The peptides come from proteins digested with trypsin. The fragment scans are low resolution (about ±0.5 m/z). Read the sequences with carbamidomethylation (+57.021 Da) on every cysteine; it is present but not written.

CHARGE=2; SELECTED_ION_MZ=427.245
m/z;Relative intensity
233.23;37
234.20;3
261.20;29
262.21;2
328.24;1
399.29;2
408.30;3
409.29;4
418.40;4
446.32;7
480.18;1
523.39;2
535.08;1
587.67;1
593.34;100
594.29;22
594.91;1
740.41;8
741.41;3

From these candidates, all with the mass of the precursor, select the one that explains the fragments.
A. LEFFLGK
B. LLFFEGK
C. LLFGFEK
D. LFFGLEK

Choose D, LFFGLEK.

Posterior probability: 0.95
Peak labels: y5 593.34 | a2 233.23 | b2 261.20 | y5 isotope 594.29 | y6 740.41 | y4 446.32 | precursor-H2O++ 418.40 | y6 isotope 741.41 | b3 408.30